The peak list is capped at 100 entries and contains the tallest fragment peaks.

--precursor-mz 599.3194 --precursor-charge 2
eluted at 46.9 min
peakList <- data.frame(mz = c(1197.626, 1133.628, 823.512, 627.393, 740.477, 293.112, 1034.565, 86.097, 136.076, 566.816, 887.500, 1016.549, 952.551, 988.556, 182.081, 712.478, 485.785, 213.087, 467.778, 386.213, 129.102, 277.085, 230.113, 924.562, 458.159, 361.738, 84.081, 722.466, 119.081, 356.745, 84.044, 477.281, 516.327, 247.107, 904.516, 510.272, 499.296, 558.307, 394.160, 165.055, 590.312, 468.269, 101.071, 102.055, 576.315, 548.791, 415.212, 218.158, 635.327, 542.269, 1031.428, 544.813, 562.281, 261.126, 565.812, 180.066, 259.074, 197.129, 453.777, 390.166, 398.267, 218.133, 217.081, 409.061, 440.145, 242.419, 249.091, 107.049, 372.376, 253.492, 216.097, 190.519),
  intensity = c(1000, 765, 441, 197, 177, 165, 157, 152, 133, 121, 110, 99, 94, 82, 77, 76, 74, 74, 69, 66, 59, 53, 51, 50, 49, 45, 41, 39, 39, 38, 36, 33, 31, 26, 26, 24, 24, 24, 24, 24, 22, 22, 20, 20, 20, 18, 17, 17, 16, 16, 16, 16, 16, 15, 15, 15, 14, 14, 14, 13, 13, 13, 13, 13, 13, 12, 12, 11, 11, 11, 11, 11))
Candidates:
* TQRLKIM[Oxidation]EY	firm
Modifications: oxidation on M7 | Theoretical neutral mass: 1196.6223 Da | Mass error: +1.6 ppm | Matched intensity: 63% | Precursor neutral mass: 1196.624 Da | Residues the ladder does not order: none
Assigned peaks:
  84.04 immonium E-H2O
  84.08 immonium K-NH3
  86.10 immonium L/I
  101.07 immonium Q
  102.06 immonium E
  136.08 immonium Y
  182.08 y1
  213.09 b2-NH3
  230.11 b2
  293.11 y2-H2O
  361.74 b6-H2O²⁺
  386.21 b3
  390.17 internal IM[Oxidation]E
  394.16 y3-CH4SO
  440.15 y3-H2O
  458.16 y3
  499.30 b4
  548.79 y8²⁺
  590.31 parent-H2O²⁺
  627.39 b5
  712.48 a6
  722.47 b6-H2O
  740.48 b6
  823.51 b7-CH4SO
  887.50 b7
  904.52 y7-CH4SO
  952.55 b8-CH4SO
  988.56 a8
  1016.55 b8
  1197.63 parent

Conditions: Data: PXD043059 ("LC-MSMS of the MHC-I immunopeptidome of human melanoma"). The sample under study is from Homo sapiens. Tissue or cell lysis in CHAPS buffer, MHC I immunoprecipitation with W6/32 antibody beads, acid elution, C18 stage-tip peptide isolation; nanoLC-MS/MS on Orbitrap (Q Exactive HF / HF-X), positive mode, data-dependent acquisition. Conditions of this sample: extract: MHC class I immunoprecipitated peptides. The workflow contained no protease digestion step.